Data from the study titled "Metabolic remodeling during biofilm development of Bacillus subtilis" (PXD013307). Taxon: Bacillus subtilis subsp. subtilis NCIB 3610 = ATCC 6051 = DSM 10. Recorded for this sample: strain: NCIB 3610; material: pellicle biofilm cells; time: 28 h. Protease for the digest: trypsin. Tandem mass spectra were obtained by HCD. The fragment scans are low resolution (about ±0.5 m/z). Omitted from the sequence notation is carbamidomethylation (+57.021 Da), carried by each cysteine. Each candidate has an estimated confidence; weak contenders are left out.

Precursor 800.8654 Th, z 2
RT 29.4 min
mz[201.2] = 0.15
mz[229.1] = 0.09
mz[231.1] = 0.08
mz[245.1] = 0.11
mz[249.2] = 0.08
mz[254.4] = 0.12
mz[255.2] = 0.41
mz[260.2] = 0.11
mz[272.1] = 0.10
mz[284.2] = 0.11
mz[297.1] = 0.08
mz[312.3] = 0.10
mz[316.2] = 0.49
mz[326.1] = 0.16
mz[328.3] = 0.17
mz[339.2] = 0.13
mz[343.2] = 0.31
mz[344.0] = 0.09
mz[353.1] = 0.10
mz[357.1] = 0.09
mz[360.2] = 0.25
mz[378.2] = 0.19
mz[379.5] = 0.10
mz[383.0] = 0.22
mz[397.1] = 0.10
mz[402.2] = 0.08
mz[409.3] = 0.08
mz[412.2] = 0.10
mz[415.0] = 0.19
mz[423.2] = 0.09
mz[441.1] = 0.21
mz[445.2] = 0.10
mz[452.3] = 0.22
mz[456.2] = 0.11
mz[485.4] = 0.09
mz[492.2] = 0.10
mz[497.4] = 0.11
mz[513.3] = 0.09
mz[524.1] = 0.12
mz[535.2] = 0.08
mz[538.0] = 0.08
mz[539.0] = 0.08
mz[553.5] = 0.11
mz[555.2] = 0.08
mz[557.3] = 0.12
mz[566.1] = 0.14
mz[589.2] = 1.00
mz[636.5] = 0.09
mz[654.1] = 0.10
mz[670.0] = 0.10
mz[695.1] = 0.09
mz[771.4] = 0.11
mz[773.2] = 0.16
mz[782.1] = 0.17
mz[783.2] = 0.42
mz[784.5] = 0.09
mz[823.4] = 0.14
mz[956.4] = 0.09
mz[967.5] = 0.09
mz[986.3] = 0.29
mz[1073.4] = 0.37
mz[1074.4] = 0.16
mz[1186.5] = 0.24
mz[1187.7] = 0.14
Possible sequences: {"ADEVLSYQENGGYR": 0.99}
Modified residues: none
Chemical formula: C68H101N19O26
Theoretical neutral mass: 1599.7165 Da
Precursor mass error: -0.2 ppm
Cleavages seen: 8 of 13
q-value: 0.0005
Order not shown by the fragments: A1-E3, G11-R14
Matched peaks:
mz[201.2] = 0.15 ?
mz[229.1] = 0.09 ?
mz[231.1] = 0.08 ?
mz[245.1] = 0.11 ?
mz[249.2] = 0.08 ?
mz[254.4] = 0.12 ?
mz[255.2] = 0.41 ?
mz[260.2] = 0.11 ?
mz[272.1] = 0.10 ?
mz[284.2] = 0.11 ?
mz[297.1] = 0.08 ?
mz[312.3] = 0.10 ?
mz[316.2] = 0.49 b_3
mz[326.1] = 0.16 ?
mz[328.3] = 0.17 ?
mz[339.2] = 0.13 ?
mz[343.2] = 0.31 ?
mz[344.0] = 0.09 ?
mz[353.1] = 0.10 ?
mz[357.1] = 0.09 ?
mz[360.2] = 0.25 ?
mz[378.2] = 0.19 y_3-17
mz[379.5] = 0.10 ?
mz[383.0] = 0.22 ?
mz[397.1] = 0.10 b_4-18
mz[402.2] = 0.08 ?
mz[409.3] = 0.08 ?
mz[412.2] = 0.10 y_7^2
mz[415.0] = 0.19 b_4
mz[423.2] = 0.09 ?
mz[441.1] = 0.21 ?
mz[445.2] = 0.10 ?
mz[452.3] = 0.22 y_4
mz[456.2] = 0.11 ?
mz[485.4] = 0.09 ?
mz[492.2] = 0.10 ?
mz[497.4] = 0.11 ?
mz[513.3] = 0.09 ?
mz[524.1] = 0.12 ?
mz[535.2] = 0.08 ?
mz[538.0] = 0.08 ?
mz[539.0] = 0.08 ?
mz[553.5] = 0.11 ?
mz[555.2] = 0.08 ?
mz[557.3] = 0.12 ?
mz[566.1] = 0.14 y_5
mz[589.2] = 1.00 ?
mz[636.5] = 0.09 ?
mz[654.1] = 0.10 ?
mz[670.0] = 0.10 ?
mz[695.1] = 0.09 y_6
mz[771.4] = 0.11 ?
mz[773.2] = 0.16 ?
mz[782.1] = 0.17 ?
mz[783.2] = 0.42 ?
mz[784.5] = 0.09 ?
mz[823.4] = 0.14 y_7
mz[956.4] = 0.09 ?
mz[967.5] = 0.09 ?
mz[986.3] = 0.29 y_8
mz[1073.4] = 0.37 y_9
mz[1074.4] = 0.16 y_9+i
mz[1186.5] = 0.24 y_10
mz[1187.7] = 0.14 y_10+i